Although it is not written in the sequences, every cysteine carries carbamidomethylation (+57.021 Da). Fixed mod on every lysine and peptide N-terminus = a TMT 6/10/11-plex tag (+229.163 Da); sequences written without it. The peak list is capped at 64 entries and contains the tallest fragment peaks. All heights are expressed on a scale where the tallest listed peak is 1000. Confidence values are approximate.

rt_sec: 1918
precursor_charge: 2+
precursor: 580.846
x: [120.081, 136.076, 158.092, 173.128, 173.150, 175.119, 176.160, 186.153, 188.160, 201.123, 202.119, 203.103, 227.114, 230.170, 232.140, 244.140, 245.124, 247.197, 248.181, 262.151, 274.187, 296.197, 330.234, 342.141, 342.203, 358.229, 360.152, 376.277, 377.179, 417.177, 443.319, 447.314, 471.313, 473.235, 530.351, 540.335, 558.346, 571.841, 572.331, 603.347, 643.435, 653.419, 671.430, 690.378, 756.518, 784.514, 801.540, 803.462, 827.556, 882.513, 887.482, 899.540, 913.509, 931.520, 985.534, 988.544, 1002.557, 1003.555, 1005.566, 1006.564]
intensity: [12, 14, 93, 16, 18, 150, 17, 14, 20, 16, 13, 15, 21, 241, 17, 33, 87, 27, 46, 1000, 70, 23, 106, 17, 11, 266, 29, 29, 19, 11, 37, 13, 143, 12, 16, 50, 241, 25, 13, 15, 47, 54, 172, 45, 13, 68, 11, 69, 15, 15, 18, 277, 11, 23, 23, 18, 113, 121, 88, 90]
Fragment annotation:
y_2	262.151
b_6	899.540
b_1	358.229
tag ion	230.170
b_3	558.346
b_4	671.430
y_1	175.119
b_2	471.313
a_1	330.234
y_1-NH3	158.092
y_2-NH3	245.124
y_7	803.462
b_5	784.514
b_4-H2O	653.419
b_3-H2O	540.335
a_4	643.435
y_6	690.378
a_2	443.319
y_2-H2O	244.140
y_3-NH3	360.152
parent-H2O++	571.841
y_3	377.179
int. LS	201.123
a_3	530.351
int. LS-CO	173.128
b_6-NH3	882.513
y_5	603.347
parent-NH3++	572.331
a_5	756.518
y_4-NH3	473.235
int. LLD	342.203
Top candidate: QLSLLDSR, 99%
Modifications: only the fixed ones
Calculated monoisotopic mass: 1159.6764 Da
Explained intensity: 78%
Cleavages seen: 7 of 7
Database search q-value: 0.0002
Observed mass: 1159.677 Da
Order taken from the database: none

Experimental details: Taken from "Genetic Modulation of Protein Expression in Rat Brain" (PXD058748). The sample material stems from Rattus norvegicus. The enzyme used for digestion was trypsin. Peptides were fragmented with HCD and the spectra were recorded on Orbitrap Fusion.